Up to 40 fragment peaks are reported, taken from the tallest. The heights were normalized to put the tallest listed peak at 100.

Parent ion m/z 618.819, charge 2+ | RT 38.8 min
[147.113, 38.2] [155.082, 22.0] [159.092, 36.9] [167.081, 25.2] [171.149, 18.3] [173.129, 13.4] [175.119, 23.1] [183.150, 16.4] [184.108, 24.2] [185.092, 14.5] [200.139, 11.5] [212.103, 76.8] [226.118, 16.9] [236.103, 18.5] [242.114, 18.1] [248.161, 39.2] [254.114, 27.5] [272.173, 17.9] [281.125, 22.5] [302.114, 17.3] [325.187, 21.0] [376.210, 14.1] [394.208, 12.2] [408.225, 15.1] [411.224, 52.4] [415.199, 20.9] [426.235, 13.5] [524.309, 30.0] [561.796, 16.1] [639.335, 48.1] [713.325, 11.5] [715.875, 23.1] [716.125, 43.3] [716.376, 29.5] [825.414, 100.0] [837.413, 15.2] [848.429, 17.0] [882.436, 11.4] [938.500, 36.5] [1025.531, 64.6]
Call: (+57.02)-GPSLWDIYTK, probability 85%
Elemental formula: C58H85N13O17
Monoisotopic mass: 1235.6186 Da
Intensity explained: 63%
Bond coverage: 9 of 9
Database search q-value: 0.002
Peaks accounted for: 147.113 = y1, 159.092 = imm(W), 167.081 = int. PS-H2O, 184.108 = a2, 185.092 = int. PS, 212.103 = b2, 248.161 = y2, 281.125 = b3-H2O, 302.114 = int. WD, 394.208 = b4-H2O, 411.224 = y3, 415.199 = int. LWD, 524.309 = y4, 561.796 = y9^2, 639.335 = y5, 713.325 = b6, 825.414 = y6, 938.500 = y7, 1025.531 = y8

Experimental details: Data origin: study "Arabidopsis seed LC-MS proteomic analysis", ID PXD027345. The sample derives from Arabidopsis thaliana. Experimental condition: strain: Columbia-0; material: germinating seeds; genotype: wild type; extract: total protein, chloroform/methanol precipitation, tryptic digest. The digestion used trypsin. MS2 spectra: HCD, acquired on Q Exactive HF.